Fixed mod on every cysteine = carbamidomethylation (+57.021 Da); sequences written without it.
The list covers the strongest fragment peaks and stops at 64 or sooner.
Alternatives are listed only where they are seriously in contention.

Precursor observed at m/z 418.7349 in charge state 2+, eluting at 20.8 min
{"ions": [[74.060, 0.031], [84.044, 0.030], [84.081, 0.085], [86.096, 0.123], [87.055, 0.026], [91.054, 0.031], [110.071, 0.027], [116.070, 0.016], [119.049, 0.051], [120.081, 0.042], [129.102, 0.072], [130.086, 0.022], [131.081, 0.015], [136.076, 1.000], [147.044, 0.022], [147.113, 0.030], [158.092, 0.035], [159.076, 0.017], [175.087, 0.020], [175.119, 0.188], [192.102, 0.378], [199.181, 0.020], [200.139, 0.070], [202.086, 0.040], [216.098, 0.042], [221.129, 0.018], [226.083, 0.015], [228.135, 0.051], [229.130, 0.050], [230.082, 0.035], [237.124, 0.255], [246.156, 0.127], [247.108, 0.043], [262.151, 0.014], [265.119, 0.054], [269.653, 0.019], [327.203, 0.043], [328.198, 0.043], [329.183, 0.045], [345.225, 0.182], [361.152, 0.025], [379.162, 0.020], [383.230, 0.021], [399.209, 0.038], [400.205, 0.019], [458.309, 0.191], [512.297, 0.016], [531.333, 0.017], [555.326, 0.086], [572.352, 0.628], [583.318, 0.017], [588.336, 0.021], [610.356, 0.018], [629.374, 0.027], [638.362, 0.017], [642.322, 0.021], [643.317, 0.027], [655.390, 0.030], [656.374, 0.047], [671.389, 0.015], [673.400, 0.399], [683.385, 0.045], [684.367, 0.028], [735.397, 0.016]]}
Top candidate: YTNLVAR
Probability: 99%
Modifications: none; Elemental formula: C37H61N11O11; Precursor mass error: +0.1 ppm; Bonds covered: 6 of 6; Protein: AIG1-type G domain-containing protein (KIW84_050072, A0A9D4WIU8); Protein's organism: Pisum sativum; Order taken from the database: none
Annotated peaks:
| m/z | ion |
|---|---|
| 74.060 | Imm-T |
| 86.096 | Imm-L/I |
| 87.055 | Imm-N |
| 136.076 | Imm-Y |
| 158.092 | y1-NH3+ |
| 175.119 | y1+ |
| 200.139 | internal NL-CO |
| 216.098 | internal TN |
| 228.135 | internal NL |
| 229.130 | y2-NH3+ |
| 237.124 | a2+ |
| 246.156 | y2+ |
| 247.108 | b2-H2O+ |
| 265.119 | b2+ |
| 327.203 | internal NLV |
| 328.198 | y3-NH3+ |
| 329.183 | internal TNL |
| 345.225 | y3+ |
| 361.152 | b3-H2O+ |
| 379.162 | b3+ |
| 458.309 | y4+ |
| 555.326 | y5-NH3+ |
| 572.352 | y5+ |
| 655.390 | y6-H2O+ |
| 656.374 | y6-NH3+ |
| 673.400 | y6+ |

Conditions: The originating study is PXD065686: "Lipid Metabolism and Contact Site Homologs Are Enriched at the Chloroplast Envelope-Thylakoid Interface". This sample is of Lathyrus oleraceus origin. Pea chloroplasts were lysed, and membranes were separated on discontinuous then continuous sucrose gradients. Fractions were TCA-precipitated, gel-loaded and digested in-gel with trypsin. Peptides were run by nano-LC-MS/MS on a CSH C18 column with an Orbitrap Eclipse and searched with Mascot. Sample details: material: chloroplast membrane fraction; extract: sucrose gradient membrane fraction, in-gel tryptic digest. Protease: trypsin. For these measurements the instrument was Orbitrap Eclipse.